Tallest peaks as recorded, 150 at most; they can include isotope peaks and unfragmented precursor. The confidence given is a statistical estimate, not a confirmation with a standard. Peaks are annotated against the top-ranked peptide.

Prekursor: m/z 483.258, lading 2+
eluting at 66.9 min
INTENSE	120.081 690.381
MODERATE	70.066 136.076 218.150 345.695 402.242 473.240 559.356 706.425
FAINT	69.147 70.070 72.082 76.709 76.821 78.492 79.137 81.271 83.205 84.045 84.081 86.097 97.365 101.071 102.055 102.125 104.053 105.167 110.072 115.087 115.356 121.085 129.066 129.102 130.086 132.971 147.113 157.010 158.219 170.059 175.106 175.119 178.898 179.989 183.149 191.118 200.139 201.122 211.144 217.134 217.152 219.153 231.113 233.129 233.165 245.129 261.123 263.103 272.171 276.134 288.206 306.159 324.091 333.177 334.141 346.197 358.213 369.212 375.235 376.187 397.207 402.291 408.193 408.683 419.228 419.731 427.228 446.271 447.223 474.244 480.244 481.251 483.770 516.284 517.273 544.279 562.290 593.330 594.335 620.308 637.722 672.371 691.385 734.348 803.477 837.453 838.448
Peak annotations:
147.113,y1
218.150,y2
333.177,y3
480.244,y4
593.330,y5
690.381,y6
345.695,y6^2+
837.453,y7
419.228,y7^2+
129.066,b2
276.134,b3
129.102,y1-H2O
130.086,y1-NH3
200.139,y2-H2O
201.122,y2-NH3
672.371,y6-H2O
101.071,a2
183.149,int. PL-CO
211.144,int. PL
217.134,int. FP-CO
245.129,int. FP
263.103,int. FD
334.141,int. FDA
358.213,int. FPL
376.187,int. LFD
447.223,int. LFDA
473.240,int. PLFD
544.279,int. PLFDA
70.066,imm(P)
84.081,imm(K-NH3)
86.097,imm(L/I)
120.081,imm(F)
121.085,imm(F) 13C
219.153,y2 13C
346.197,y6^2+ 13C
419.731,y7^2+ 13C
474.244,int. PLFD 13C
481.251,y4 13C
594.335,y5 13C
691.385,y6 13C
Peptide: GAFPLFDAK
Match confidence: very strong, 99%
PTMs: none | Formula: C47H68N10O12 | Intensity explained: 74% | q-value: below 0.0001 | From protein: Vitamin B12-dependent ribonucleotide reductase (Pden_0951, A1B0L8) | Location: 390-398 | Observed mass: 964.501 Da | Residues the ladder does not order: G1-A2
Likely interfering peptide: YPFLASLR, charge 2, m/z 483.77; its peaks: y1 175.119, b2 261.123, y3 375.235, b3 408.193, y4 446.271, y5 559.356, y6 706.425, y7 803.477

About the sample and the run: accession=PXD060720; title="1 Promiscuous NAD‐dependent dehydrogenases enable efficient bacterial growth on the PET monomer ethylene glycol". Taxon: Paracoccus denitrificans SD1. Recorded for this sample: material: cells. Digestion was done with trypsin. Setup: Orbitrap Exploris 480, HCD.